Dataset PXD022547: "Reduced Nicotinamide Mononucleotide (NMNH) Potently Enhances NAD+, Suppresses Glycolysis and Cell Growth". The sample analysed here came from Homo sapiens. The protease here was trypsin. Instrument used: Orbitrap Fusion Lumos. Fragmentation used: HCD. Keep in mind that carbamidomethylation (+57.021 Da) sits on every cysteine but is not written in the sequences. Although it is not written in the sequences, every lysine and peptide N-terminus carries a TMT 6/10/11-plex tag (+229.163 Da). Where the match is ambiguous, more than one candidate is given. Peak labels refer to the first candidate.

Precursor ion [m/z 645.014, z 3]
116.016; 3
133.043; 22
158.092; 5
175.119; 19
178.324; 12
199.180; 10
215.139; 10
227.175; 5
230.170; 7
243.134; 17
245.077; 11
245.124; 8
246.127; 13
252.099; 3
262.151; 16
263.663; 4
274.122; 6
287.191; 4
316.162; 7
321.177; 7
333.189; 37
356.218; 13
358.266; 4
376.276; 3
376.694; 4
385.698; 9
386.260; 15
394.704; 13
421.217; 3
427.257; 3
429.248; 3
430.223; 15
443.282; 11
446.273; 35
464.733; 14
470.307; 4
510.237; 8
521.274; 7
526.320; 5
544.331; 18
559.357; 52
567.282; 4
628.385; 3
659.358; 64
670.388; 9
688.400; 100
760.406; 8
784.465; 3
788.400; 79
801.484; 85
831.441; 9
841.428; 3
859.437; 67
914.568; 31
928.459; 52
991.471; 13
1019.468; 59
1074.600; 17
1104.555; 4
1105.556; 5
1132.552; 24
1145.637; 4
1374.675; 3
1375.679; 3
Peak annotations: 133.043 -> Imm-C(cam), 158.092 -> y1-NH3, 175.119 -> y1, 199.180 -> internal LI-CO, 215.139 -> internal IE-CO, 227.175 -> internal LI, 230.170 -> intact tag, 243.134 -> internal IE, 245.077 -> internal DE, 245.124 -> y2-NH3, 246.127 -> internal CL-CO, 262.151 -> y2, 274.122 -> internal CL, 287.191 -> b1, 316.162 -> y3-NH3, 333.189 -> y3, 356.218 -> internal LIE, 358.266 -> a2, 386.260 -> b2, 427.257 -> internal EILA, 429.248 -> y4-NH3, 443.282 -> b3, 446.273 -> y4, 526.320 -> b4-H2O, 544.331 -> b4, 559.357 -> y5, 659.358 -> b5, 670.388 -> y6-H2O, 688.400 -> y6, 760.406 -> a6, 784.465 -> y7-NH3, 788.400 -> b6, 801.484 -> y7, 831.441 -> a7, 841.428 -> b7-H2O, 859.437 -> b7, 914.568 -> y8, 991.471 -> a8, 1019.468 -> b8, 1074.600 -> y9, 1104.555 -> a9, 1105.556 -> a9 iso1, 1132.552 -> b9, 1145.637 -> y10, 1374.675 -> b11, 1375.679 -> b11 iso1
Peptide call: GVGTDEACLIEILASR
Estimated confidence: 99%
Alternative assignments: -
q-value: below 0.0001